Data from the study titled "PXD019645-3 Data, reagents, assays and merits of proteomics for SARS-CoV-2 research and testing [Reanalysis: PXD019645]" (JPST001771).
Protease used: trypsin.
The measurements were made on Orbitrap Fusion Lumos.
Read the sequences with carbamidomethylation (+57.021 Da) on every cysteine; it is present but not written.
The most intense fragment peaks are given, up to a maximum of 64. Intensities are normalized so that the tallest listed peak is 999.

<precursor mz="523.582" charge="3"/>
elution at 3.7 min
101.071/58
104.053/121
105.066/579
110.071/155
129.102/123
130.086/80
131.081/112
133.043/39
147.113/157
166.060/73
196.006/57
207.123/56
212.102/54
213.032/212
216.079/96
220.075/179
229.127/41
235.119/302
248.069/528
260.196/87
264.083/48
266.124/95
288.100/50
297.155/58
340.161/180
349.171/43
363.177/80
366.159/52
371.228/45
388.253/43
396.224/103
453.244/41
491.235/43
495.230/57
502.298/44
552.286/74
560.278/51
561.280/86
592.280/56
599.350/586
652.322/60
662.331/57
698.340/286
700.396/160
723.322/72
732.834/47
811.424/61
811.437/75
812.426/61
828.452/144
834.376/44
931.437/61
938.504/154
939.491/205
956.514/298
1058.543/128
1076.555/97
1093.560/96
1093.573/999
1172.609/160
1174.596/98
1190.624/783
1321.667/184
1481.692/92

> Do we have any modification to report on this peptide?
No reportable modification.

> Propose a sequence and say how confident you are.
SCMPHQQTPNQIK
Reliability: 0.99
Other contenders: none found

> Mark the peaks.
[(101.071, "imm(Q)"), (104.053, "imm(M)"), (110.071, "imm(H)"), (129.102, "y1-H2O"), (130.086, "y1-NH3"), (133.043, "imm(C(cam))"), (147.113, "y1"), (207.123, "internal-PH-CO"), (212.102, "internal-PN"), (220.075, "a2"), (235.119, "internal-PH"), (248.069, "b2"), (260.196, "y2"), (266.124, "internal-HQ"), (340.161, "internal-PNQ"), (363.177, "internal-PHQ"), (366.159, "internal-MPH"), (371.228, "y3-NH3"), (388.253, "y3"), (453.244, "internal-PNQI"), (491.235, "internal-PHQQ"), (495.230, "internal-HQQT"), (502.298, "y4"), (592.280, "internal-PHQQT"), (599.350, "y5"), (700.396, "y6"), (732.834, "y12-NH3 2+"), (811.437, "y7-NH3"), (828.452, "y7"), (938.504, "y8-H2O"), (939.491, "y8-NH3"), (956.514, "y8"), (1076.555, "y9-NH3"), (1093.573, "y9"), (1172.609, "y10-H2O"), (1190.624, "y10"), (1321.667, "y11"), (1481.692, "y12")]

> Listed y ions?
y1, y2, y3, y4, y5, y6, y7, y8, y9, y10, y11 and y12.

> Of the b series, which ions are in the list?
b2.

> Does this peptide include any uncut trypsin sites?
None present.